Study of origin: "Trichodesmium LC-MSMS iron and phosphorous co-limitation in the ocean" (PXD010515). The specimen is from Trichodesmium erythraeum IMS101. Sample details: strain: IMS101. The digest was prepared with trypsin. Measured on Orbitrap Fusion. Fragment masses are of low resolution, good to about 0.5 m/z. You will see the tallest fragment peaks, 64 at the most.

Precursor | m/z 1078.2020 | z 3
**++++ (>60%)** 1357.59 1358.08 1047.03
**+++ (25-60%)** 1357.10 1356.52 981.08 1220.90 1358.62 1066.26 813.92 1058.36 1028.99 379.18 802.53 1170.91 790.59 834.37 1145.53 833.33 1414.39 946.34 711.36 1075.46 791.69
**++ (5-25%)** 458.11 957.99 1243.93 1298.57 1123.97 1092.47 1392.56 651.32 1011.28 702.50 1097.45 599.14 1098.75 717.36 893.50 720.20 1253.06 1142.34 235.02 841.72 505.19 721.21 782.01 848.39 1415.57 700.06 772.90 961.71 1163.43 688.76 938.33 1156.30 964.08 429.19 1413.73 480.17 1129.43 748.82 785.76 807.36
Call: TAAYIPIQEMSIN(+0.98)RVENPEEVLQSNETR
Estimated confidence: 0.20
Runners-up: TAAYIPIQEMSINRVEN(+0.98)PEEVLQSNETR (confidence 0.10)
Matched peaks for the first candidate: 379.18 (a4), 717.36 (y6-NH3 or b13 2+), 772.90 (y13 2+), 946.34 (y8), 1058.36 (y18 2+), 1075.46 (y9), 1123.97 (y19 2+), 1357.10 (y23 2+), 1358.08 (b24 2+), 1413.73 (y24 2+)